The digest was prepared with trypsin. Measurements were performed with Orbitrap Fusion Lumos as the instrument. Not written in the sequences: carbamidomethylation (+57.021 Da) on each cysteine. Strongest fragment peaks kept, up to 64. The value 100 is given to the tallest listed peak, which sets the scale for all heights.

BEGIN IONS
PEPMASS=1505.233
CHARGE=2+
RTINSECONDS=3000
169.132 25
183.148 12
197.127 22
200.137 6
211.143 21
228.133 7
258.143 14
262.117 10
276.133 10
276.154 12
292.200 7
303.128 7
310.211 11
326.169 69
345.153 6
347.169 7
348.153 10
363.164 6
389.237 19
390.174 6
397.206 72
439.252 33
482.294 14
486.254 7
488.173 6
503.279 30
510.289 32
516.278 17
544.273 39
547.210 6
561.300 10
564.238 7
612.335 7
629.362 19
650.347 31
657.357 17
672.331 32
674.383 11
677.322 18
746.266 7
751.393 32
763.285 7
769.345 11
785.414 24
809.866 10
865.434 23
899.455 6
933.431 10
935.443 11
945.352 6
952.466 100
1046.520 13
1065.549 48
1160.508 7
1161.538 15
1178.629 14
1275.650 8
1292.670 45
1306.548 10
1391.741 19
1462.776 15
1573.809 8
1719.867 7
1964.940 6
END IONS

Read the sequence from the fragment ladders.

Since the precursor at m/z 1505.233 has charge 2+, its neutral mass is 3008.451 Da.

The y-ion series, read from the C-terminus, with a start of 19.018 (water plus a proton):
y2 276.154: +257.136 = a gap, perhaps A + W, or E + K, or R + T
y3 389.237: +113.083 = L/I
y4 503.279: +114.042 = N
y5 650.347: +147.068 = F
y6 751.393: +101.046 = T
y7 865.434: +114.041 = N
y8 952.466: +87.032 = S
y9 1065.549: +113.083 = L/I
y10 1178.629: +113.080 = L/I
y11 1292.670: +114.041 = N
y12 1391.741: +99.071 = V
y13 1462.776: +71.035 = A
y15 1719.867: +257.091 = a gap, perhaps C(+57.02) + P, or E + Q
Subtracting the last y ion from MH+: 1289.59 = a gap, left open

b ladder from the N-terminus, baseline proton = 1.007:
b2 211.143: +210.136 = a gap, perhaps L/I + P
b3 310.211: +99.068 = V
b4 439.252: +129.041 = E
b5 510.289: +71.037 = A
b6 657.357: +147.068 = F
b7 785.414: +128.057 = Q
b8 899.455: +114.041 = N
b9 1046.520: +147.065 = F

b 1046.520 plus y 1719.867 differs from the neutral mass plus two protons by 244.08 = a gap, perhaps D + E, or M(+15.99) + P

Sequence with mass gaps: [gap 210.136]VEAFQNF[gap 244.08][gap 257.091]AVNLLSNTFNL[gap 257.136]. Each L may be isoleucine.

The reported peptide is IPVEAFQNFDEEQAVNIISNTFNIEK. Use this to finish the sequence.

210.136 = IP (calculated 210.137)
244.08 = DE (calculated 244.070)
257.091 = EQ (calculated 257.101)
257.136 = EK (calculated 257.138)
Its calculated mass is 3008.477 Da, and the precursor gives 3008.451.

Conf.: 99%
Peak assignments: int(PV-CO) at 169.13; a2 at 183.15; int(PV) at 197.13; int(NI-CO) at 200.14; b2 at 211.14; int(NI) at 228.13; y2-H2O at 258.14; int(NF) at 262.12; int(FQ) at 276.13; y2 at 276.15; b3-H2O at 292.20; int(SNT) at 303.13; b3 at 310.21; int(PVE) at 326.17; int(NTF-H2O) at 345.15; int(AFQ) at 347.17; int(EAF) at 348.15; int(NTF) at 363.16; y3 at 389.24; int(FQN) at 390.17; int(PVEA) at 397.21; b4 at 439.25; a5 at 482.29; y4-NH3 at 486.25; y4 at 503.28; b5 at 510.29; int(PVEAF) at 544.27; a6 at 629.36; y5 at 650.35; b6 at 657.36; int(PVEAFQ) at 672.33; y6 at 751.39; b7 at 785.41; y7 at 865.43; b8 at 899.46; y8-NH3 at 935.44; y8 at 952.47; b9 at 1046.52; y9 at 1065.55; y10 at 1178.63; y11-NH3 at 1275.65; y11 at 1292.67; y12 at 1391.74; y13 at 1462.78; y14-NH3 at 1573.81; y15 at 1719.87